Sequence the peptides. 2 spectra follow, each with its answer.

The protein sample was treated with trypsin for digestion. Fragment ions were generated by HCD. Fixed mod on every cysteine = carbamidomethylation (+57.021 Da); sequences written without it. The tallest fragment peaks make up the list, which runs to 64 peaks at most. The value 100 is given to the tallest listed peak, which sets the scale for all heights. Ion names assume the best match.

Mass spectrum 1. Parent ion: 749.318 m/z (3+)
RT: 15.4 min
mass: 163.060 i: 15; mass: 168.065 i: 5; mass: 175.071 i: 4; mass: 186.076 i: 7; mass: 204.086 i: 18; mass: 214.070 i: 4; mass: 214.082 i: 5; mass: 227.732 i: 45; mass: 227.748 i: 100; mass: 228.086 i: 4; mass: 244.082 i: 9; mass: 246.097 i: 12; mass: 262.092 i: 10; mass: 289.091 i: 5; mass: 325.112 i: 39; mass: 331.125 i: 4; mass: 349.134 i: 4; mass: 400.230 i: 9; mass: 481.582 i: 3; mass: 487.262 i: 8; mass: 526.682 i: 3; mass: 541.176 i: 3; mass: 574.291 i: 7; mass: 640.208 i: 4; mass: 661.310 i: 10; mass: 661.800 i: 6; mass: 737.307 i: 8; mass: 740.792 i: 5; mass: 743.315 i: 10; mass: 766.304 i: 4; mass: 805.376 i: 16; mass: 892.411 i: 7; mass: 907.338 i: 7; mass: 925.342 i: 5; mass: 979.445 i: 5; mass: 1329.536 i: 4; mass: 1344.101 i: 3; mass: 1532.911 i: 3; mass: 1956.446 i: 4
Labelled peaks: 400.230 [y4] | 487.262 [y5 +S] | 574.291 [y6 +S] | 805.376 [y9 +GSS] | 892.411 [y10 +S] | 979.445 [y11 +S] | 661.310 [y15++] | 175.071 [b2 +SS] | 349.134 [b4 +SS] | 925.342 [b12] | 331.125 [b4-H2O] | 907.338 [b12-H2O] | 743.315 [prec-H2O+++]
Top hit: SSSSGSGSGSGSPSTGSSGSSSSPGAR, good

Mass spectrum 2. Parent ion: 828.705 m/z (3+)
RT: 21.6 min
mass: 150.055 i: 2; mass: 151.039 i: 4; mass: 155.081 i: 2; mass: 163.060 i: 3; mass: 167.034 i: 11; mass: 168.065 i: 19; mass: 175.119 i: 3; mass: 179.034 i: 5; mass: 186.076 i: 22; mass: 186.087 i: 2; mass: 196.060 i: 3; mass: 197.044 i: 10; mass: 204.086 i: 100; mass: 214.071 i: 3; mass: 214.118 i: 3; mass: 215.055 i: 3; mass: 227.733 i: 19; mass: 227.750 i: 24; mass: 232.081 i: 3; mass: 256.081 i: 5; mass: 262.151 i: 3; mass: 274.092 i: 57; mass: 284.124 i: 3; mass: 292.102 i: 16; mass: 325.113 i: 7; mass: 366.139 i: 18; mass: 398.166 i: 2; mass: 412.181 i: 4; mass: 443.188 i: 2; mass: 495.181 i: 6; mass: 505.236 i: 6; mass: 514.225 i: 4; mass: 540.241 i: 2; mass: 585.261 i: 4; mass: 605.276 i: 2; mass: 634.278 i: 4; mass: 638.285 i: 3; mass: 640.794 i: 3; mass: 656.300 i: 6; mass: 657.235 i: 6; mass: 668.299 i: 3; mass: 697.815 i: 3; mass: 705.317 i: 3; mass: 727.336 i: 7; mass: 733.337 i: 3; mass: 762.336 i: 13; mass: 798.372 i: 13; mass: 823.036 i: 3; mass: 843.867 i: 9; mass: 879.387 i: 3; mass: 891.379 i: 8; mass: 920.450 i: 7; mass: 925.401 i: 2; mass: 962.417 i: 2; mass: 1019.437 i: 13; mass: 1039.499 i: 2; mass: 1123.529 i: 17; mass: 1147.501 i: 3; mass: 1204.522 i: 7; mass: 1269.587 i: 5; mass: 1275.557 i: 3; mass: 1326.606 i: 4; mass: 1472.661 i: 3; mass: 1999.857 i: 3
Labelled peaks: 175.119 [y1 +R] | 262.151 [y2 +S] | 505.236 [y5 +GGE] | 634.278 [y6 +E] | 705.317 [y7 +A] | 762.336 [y8 +G] | 891.379 [y9 +E] | 962.417 [y10 +A] | 1019.437 [y11 +G] | 1147.501 [y13 +GA] | 1204.522 [y14 +G] | 1275.557 [y15 +A] | 638.285 [y15++] | 843.867 [y19++] | 879.387 [y20++ +A] | 214.118 [b3 +AAA] | 514.225 [b7] | 585.261 [b8 +A] | 656.300 [b9 +A] | 727.336 [b10 +A] | 798.372 [b11 +A] | 823.036 [prec-NH3+++] | 186.087 [internal AGG] | 284.124 [internal PGE] | 412.181 [internal PGEQ] | 540.241 [internal PGEQAG]
Top hit: AAAAGGDAAAAPGEQAGGAGAEGAEGGESR, firm